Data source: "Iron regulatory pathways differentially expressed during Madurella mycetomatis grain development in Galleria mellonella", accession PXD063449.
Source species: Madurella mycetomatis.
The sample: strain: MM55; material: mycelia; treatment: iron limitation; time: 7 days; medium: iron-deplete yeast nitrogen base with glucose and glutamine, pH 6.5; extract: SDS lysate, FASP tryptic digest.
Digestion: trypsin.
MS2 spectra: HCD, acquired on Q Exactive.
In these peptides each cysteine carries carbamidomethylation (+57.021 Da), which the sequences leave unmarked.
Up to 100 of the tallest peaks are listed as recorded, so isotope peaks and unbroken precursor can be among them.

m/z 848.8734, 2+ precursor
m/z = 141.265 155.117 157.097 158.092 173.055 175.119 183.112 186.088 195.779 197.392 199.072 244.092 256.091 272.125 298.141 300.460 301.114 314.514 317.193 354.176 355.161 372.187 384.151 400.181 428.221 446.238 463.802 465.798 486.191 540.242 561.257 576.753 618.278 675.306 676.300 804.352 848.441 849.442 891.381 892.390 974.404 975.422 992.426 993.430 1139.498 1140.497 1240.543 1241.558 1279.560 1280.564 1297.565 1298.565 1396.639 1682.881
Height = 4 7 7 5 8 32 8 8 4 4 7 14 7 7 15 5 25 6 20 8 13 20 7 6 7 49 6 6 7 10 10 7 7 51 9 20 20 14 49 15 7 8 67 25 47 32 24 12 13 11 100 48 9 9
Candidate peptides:
1. GADGVGTFTSEGGDEAAR (prob. 99%)
Mods: none
Formula: C68H105N21O30
Calculated monoisotopic mass: 1695.7336 Da
Mass error: -0.8 ppm
Intensity explained: 79%
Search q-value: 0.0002
Taxon: Madurella mycetomatis
Neutral mass: 1695.732 Da
Ions assigned: 157.097: internal GV, 158.092: y1-NH3, 173.055: internal DG, 175.119: y1, 244.092: b3, 272.125: internal DGV, 301.114: b4, 317.193: y3, 372.187: a5, 400.181: b5, 428.221: y4-H2O, 446.238: y4, 540.242: b7-H2O, 561.257: y5, 618.278: y6, 675.306: y7, 804.352: y8, 891.381: y9, 892.390: y9 M+1, 974.404: y10-H2O, 992.426: y10, 993.430: y10 M+1, 1139.498: y11, 1140.497: y11 M+1, 1240.543: y12, 1279.560: y13-H2O, 1280.564: y13-H2O M+1, 1297.565: y13, 1298.565: y13 M+1, 1396.639: y14